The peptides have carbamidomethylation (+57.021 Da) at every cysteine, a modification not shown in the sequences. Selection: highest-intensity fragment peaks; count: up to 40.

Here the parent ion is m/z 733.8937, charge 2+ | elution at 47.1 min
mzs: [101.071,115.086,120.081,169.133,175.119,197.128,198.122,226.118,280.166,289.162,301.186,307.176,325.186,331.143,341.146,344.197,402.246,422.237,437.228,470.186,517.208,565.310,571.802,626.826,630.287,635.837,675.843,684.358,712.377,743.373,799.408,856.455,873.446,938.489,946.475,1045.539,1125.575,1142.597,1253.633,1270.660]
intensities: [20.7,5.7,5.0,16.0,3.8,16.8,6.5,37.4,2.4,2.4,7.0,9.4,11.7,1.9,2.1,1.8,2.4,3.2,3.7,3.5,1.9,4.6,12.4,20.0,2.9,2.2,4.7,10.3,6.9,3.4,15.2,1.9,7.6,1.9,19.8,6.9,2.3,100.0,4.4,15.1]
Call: VPQPVFSFYLNR (0.99)
Chemical formula: C71H103N17O17; Theoretical neutral mass: 1465.7718 Da; Precursor error: +0.7 ppm; Bonds covered: 11 of 11; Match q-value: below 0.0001; Protein's organism: Nezara viridula; Measured neutral mass: 1465.773 Da; Stretches of unproven order: none
Interpreted peaks: y1 175.119, y2 289.162, y3 402.246, y4 565.310, y5 712.377, y6 799.408, y7 946.475, y8 1045.539, y9 1142.597, y9++ 571.802, y10 1270.660, y10++ 635.837, y11++ 684.358, b2 197.128, b3 325.186, b4 422.237, y9-NH3 1125.575, y10-NH3 1253.633, y10-H2O++ 626.826, y11-NH3++ 675.843, b3-H2O 307.176, a2 169.133, int. PQ-CO 198.122, int. PQ 226.118, int. PVF 344.197, immonium Q 101.071, immonium F 120.081
Likely co-fragmented peptide: CGLGELILPENEPGSSIMPGK [z=3] - y3 301.186, b3 331.143, b5 517.208, b6 630.287, b7 743.373, b8 856.455, y9 873.446

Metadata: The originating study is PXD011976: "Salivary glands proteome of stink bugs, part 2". The origin of the sample is Nezara viridula. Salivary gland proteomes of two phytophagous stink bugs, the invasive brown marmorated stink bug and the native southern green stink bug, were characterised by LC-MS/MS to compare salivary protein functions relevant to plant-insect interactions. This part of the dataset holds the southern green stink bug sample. Recorded for this sample: material: salivary glands; sex and stage: mature female; extract: soluble protein extract, trypsin digest. Proteins were digested with trypsin. Acquisition was done on Q Exactive Plus.